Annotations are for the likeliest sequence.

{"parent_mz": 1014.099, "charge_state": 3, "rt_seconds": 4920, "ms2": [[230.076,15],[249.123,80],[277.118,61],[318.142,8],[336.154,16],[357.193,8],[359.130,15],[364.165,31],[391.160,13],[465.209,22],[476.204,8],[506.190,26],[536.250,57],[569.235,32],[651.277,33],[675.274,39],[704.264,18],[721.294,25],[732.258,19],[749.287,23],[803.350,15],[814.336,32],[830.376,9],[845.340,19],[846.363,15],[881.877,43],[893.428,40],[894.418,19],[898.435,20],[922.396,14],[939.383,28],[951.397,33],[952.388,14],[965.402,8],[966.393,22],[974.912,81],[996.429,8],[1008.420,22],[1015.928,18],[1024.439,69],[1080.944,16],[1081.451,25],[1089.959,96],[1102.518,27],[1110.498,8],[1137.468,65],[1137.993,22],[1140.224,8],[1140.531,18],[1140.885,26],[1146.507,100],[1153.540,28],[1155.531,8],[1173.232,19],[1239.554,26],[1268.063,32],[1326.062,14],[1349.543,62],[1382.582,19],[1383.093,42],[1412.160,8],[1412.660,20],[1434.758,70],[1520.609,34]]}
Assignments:
ion	m/z
y3 +C(+57.02)GK	364.17
y4 +T	465.21
y5 +A	536.25
y6 +D	651.28
y7 +Y	814.34
y8 +H	951.40
y8^2	476.20
y10 +GE	1137.47
y10^2	569.24
y12 +PD	1349.54
y12^2	675.27
y14 +GN	1520.61
y16^2 +NK	881.88
y17^2 +D	939.38
y18^2 +A	974.91
y19^2 +V	1024.44
y20^2 +M	1089.96
y21^2 +L	1146.51
y22^2 +W	1239.55
y23^2 +G	1268.06
y25^2 +ND	1382.58
b2 +FE	277.12
b3 +N	391.16
b4 +D	506.19
b6 +GW	749.29
y18-17^2	966.39
y19-17^2	1015.93
y20-18^2	1080.94
y20-17^2	1081.45
y21-17^2	1137.99
b6-17	732.26
b7-17	845.34
a2	249.12
a6	721.29
parent-17^3	1008.42
int. ND	230.08
int. GWL	357.19
y25^2 M+1	1383.09
Assignment: FENDGWLMVADNKGNPDGEHYDATC(+57.02)GK
Certainty: very high
PTMs: carbamidomethylation on C25
Chemical formula: C129H186N36O46S2
Theoretical neutral mass: 3039.2763 Da
Explained intensity: 75%
Backbone bonds with an ion: 19 of 26
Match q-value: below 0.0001
Source protein: Uncharacterized protein (NEMVEDRAFT_v1g243058, A7S5T2)
Protein positions: 147-173

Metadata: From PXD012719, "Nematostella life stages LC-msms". The sample was obtained from Nematostella vectensis. Proteolysis: trypsin. Fragmentation was carried out by HCD, with Q Exactive as the instrument.